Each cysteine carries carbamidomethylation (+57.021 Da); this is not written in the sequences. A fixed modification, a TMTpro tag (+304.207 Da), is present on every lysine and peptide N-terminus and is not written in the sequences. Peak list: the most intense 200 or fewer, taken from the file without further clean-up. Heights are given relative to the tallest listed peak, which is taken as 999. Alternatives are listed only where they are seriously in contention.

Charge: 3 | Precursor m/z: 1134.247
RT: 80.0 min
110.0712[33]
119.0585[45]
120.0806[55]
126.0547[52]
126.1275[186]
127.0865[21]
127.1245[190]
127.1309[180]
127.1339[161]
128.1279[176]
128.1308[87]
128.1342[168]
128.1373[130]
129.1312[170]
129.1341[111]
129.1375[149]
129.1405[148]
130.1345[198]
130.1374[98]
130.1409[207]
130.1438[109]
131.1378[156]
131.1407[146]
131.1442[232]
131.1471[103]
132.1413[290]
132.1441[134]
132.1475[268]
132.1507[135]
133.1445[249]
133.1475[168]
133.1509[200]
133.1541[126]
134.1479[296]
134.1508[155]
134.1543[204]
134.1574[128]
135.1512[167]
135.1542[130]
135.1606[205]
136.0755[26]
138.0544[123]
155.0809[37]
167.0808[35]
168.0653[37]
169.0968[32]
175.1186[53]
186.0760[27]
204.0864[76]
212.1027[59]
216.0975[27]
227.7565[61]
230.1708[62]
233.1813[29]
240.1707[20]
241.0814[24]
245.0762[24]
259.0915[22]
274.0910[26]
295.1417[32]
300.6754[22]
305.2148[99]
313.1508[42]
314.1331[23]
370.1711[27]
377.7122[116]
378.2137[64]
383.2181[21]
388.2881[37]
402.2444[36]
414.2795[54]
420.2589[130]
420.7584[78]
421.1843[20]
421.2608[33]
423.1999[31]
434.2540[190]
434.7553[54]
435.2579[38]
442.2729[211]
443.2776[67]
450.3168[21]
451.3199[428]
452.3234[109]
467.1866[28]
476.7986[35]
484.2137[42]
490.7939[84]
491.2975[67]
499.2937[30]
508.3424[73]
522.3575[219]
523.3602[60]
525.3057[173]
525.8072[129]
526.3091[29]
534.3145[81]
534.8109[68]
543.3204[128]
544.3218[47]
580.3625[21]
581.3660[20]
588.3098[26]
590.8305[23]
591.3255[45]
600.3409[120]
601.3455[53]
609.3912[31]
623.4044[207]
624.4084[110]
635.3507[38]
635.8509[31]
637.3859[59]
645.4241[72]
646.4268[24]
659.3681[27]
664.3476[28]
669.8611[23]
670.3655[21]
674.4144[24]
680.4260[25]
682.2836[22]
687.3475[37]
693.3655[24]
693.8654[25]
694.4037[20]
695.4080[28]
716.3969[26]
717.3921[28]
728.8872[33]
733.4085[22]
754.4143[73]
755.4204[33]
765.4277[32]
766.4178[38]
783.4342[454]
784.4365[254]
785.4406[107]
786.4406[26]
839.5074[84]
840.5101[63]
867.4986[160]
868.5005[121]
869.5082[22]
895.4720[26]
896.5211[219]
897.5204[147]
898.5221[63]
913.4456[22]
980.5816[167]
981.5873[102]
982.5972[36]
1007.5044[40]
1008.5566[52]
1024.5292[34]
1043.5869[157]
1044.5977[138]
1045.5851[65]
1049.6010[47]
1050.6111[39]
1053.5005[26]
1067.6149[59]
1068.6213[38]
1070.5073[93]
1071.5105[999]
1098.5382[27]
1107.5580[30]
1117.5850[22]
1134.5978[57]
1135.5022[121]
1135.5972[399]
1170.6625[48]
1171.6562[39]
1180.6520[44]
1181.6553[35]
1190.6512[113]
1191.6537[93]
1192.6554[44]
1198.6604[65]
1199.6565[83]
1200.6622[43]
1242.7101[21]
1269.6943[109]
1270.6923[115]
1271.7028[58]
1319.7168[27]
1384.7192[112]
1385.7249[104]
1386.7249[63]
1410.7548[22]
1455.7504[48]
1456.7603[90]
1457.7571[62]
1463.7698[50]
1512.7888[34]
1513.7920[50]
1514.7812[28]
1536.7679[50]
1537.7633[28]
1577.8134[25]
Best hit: HTGPGILSMAN[Deamidated]AGPNTNGSQFFICTAK
Confidence: highly likely, 90%
Share of listed intensity explained: 74%
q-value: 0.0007
Protein: Peptidyl-prolyl cis-trans isomerase A (PPIA, P62937)
Protein positions: 92-118
Taxon: Homo sapiens
Observed mass: 3399.719 Da
Residues whose order the peaks leave open: P4-G5, P14-Q20
Interpreted peaks: 783.4342 is y4, 451.3199 is y1, 134.1479 is reporter ion, 132.1413 is reporter ion, 132.1475 is reporter ion, 784.4365 is y4 isotope, 133.1445 is reporter ion, 131.1442 is reporter ion, 896.5211 is y5, 522.3575 is y2, 442.2729 is b1, 130.1409 is reporter ion, 623.4044 is y3, 135.1606 is reporter ion, 134.1543 is reporter ion, 133.1509 is reporter ion, 130.1345 is reporter ion, 434.2540 is b6 2+, 127.1245 is reporter ion, 126.1275 is reporter ion, 127.1309 is reporter ion, 128.1279 is reporter ion, 525.3057 is b2-H2O, 129.1312 is reporter ion, 128.1342 is reporter ion, 133.1475 is reporter ion, 135.1512 is reporter ion, 980.5816 is b7, 127.1339 is reporter ion, 867.4986 is b6, 1043.5869 is y6, 131.1378 is reporter ion, 134.1508 is reporter ion, 129.1375 is reporter ion, 129.1405 is reporter ion, 897.5204 is y5 isotope, 131.1407 is reporter ion, 1044.5977 is y6 isotope, 132.1507 is reporter ion, 132.1441 is reporter ion, 128.1373 is reporter ion, 135.1542 is reporter ion, 543.3204 is b2, 134.1574 is reporter ion, 133.1541 is reporter ion, 868.5005 is b6 isotope, 600.3409 is b3, 377.7122 is b5 2+, 1270.6923 is b10 isotope, 1190.6512 is y7, 1384.7192 is b11, 129.1341 is reporter ion, 624.4084 is y3 isotope, 1269.6943 is b10, 130.1438 is reporter ion, 452.3234 is y1 isotope, 785.4406 is y4 2nd isotope, 1385.7249 is b11 isotope, 131.1471 is reporter ion, 981.5873 is b7 isotope, 305.2148 is cleaved tag, 130.1374 is reporter ion, 1191.6537 is y7 isotope, 128.1308 is reporter ion, 490.7939 is b7 2+, 839.5074 is a6, 1199.6565 is b9 isotope, 534.3145 is b8 2+, 754.4143 is b5, 534.8109 is b8 2+ isotope, 491.2975 is b7 2+ isotope, 443.2776 is b1 isotope, 1198.6604 is b9, 378.2137 is b5 2+ isotope, 1386.7249 is b11 2nd isotope, 898.5221 is y5 2nd isotope, 840.5101 is a6 isotope, 523.3602 is y2 isotope, 1067.6149 is b8, 212.1027 is int. PN, 1271.7028 is b10 2nd isotope, 120.0806 is imm(F), 434.7553 is b6 2+ isotope, 414.2795 is a1, 601.3455 is b3 isotope, 1513.7920 is b13 isotope, 1455.7504 is b12, 1170.6625 is a9, 1049.6010 is b8-H2O, 544.3218 is b2 isotope, 1180.6520 is b9-H2O, 1192.6554 is y7 2nd isotope, 1200.6622 is b9 2nd isotope, 313.1508 is int. PNT, 484.2137 is int. PNTNG, 1171.6562 is a9 isotope, 1050.6111 is b8-H2O isotope, 1068.6213 is b8 isotope, 435.2579 is b6 2+ 2nd isotope, 635.3507 is b10 2+, 155.0809 is int. GP, 982.5972 is b7 2nd isotope, 1181.6553 is b9-H2O isotope, 1512.7888 is b13, 110.0712 is imm(H), 755.4204 is b5 isotope, 765.4277 is y4-H2O, 295.1417 is int. FF, 423.1999 is int. QFF, 635.8509 is b10 2+ isotope, 526.3091 is b2-H2O isotope, 370.1711 is int. GPNT, 216.0975 is int. NT, 786.4406 is y4 3rd isotope, 590.8305 is b9-H2O 2+, 869.5082 is b6 2nd isotope, 300.6754 is b3 2+, 383.2181 is y4-H2O 2+, 127.0865 is int. GP-CO

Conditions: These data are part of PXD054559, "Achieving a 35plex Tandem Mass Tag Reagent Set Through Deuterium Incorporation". Species sampled: Homo sapiens. Recorded for this sample: material: cells. The peptides result from digestion with trypsin. The method of fragmentation was HCD.